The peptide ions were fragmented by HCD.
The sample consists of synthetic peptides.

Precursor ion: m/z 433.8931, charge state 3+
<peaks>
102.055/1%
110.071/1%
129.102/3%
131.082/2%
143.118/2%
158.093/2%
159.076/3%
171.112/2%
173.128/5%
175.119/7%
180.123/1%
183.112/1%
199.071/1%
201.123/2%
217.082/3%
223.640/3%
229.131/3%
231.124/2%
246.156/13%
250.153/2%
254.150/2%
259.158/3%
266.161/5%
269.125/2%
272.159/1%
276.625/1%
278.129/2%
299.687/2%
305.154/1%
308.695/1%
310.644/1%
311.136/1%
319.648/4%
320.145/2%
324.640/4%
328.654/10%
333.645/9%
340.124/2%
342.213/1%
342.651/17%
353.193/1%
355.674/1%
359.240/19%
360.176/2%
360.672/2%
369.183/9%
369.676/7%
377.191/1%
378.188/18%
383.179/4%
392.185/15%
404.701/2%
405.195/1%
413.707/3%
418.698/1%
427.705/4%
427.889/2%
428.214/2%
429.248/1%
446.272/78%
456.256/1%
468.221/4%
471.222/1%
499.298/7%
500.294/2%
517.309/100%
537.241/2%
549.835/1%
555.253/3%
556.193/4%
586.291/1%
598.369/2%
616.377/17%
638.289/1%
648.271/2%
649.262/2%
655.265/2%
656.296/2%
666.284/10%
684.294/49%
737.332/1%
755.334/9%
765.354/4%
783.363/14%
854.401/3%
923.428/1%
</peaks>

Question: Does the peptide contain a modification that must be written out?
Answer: Nope.

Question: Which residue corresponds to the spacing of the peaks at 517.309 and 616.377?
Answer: Peak-to-peak difference 99.068; matches valine (V), residue mass 99.068.

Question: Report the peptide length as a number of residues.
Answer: 12 amino acid residues.

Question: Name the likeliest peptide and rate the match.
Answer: KHSDSEVASLAR
Conf.: 0.99
Other contenders: -

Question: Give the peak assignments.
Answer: imm(E) 102.055 | imm(H) 110.071 | int AS-CO 131.082 | int VA-CO 143.118 | y1-NH3 158.093 | int AS 159.076 | int VA 171.112 | int SL-CO 173.128 | y1 175.119 | y3(2+) 180.123 | int SL-H2O 183.112 | int SE-H2O 199.071 | int SL 201.123 | int SE 217.082 | y4(2+) 223.640 | y2-NH3 229.131 | y2 246.156 | y5-H2O(2+) 250.153 | int ASL-H2O 254.150 | y5(2+) 259.158 | b2 266.161 | b5-H2O(2+) 269.125 | int ASL 272.159 | b5(2+) 278.129 | y6-H2O(2+) 299.687 | y6(2+) 308.695 | b6-H2O(2+) 333.645 | int HSD 340.124 | y3-NH3 342.213 | b6(2+) 342.651 | b3 353.193 | y3 359.240 | b7-H2O(2+) 383.179 | b7(2+) 392.185 | b8-H2O(2+) 418.698 | b8(2+) 427.705 | precursor-H2O(3+) 427.889 | precursor-NH3(3+) 428.214 | y4-NH3 429.248 | y4 446.272 | b4 468.221 | b9(2+) 471.222 | y5-H2O 499.298 | y5 517.309 | b5-H2O 537.241 | b5 555.253 | y11(2+) 586.291 | y6-H2O 598.369 | y6 616.377 | a6 656.296 | b6-H2O 666.284 | b6 684.294 | b7-H2O 765.354 | b7 783.363 | b8 854.401 | b9-H2O 923.428

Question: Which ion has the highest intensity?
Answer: The ion y5 accounts for m/z 517.309: the last 5 residues (ASLAR), charge 1+.

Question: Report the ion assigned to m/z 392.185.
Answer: That's b7(2+) at m/z 392.185, in other words the first 7 residues (KHSDSEV), charge 2+.